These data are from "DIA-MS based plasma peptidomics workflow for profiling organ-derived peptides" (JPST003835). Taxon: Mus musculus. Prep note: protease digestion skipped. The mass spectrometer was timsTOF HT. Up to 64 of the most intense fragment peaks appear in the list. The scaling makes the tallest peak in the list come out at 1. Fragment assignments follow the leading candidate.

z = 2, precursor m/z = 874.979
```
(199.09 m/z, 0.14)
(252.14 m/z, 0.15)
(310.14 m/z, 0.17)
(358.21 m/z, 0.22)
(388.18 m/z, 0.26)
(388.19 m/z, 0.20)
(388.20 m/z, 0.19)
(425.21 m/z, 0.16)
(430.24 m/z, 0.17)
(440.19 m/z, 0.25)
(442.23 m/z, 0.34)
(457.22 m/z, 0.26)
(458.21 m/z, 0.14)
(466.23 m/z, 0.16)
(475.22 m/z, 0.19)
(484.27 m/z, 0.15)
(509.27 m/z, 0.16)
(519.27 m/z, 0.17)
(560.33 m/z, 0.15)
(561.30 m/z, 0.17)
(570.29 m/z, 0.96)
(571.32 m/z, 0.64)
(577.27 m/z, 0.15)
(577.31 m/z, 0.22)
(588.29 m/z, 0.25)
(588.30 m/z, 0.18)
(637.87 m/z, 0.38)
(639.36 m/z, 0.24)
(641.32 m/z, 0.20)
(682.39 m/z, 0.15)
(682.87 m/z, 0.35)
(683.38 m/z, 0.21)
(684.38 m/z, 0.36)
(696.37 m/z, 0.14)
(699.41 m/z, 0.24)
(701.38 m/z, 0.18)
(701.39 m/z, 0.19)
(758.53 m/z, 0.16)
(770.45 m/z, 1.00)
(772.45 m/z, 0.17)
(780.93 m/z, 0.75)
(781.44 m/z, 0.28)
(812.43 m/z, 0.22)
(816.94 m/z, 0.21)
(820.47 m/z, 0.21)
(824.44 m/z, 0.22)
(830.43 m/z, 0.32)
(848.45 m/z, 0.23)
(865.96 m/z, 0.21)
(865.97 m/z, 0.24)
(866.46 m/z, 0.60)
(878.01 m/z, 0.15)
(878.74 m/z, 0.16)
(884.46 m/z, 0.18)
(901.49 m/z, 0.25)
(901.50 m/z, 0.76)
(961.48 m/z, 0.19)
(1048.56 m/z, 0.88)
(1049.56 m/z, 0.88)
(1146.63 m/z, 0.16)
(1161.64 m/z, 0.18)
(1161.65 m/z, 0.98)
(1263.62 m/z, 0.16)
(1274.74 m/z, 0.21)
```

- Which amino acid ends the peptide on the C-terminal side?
  That is lysine (K).

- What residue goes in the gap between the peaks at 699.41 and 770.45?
  Difference 71.04, in line with alanine (A) (residue mass 71.04).

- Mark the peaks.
  358.21 y3 +NPK
571.32 y5 +VN
699.41 y6 +K
770.45 y7 +A
901.49 y8 +M
1048.56 y9 +F
1161.64 y10 +L
1274.74 y11 +I
637.87 y11^2
780.93 y14^2 +AQS
824.44 y15^2 +S
388.18 b4
475.22 b5 +S
588.30 b6 +I
701.38 b7 +L
848.45 b8 +F
639.36 b12^2
696.37 b13^2 +N
682.39 y6-17
884.46 y8-17
570.29 b6-18
683.38 b7-18
830.43 b8-18
961.48 b9-18
865.97 precursor-18^2
866.46 precursor-17^2
425.21 int. VNNP
1049.56 y9 M+1

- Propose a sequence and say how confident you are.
  TSAQSILFMAKVNNPK 99%

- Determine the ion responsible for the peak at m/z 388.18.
  The ion observed at m/z 388.18 is b4. It represents the first 4 residues (TSAQ), charge 1+.

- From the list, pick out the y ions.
  y3, y5, y6, y7, y8, y9, y10, y11, y14 and y15.

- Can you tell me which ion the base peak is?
  That's y7 at m/z 770.45, in other words the last 7 residues (AKVNNPK), charge 1+.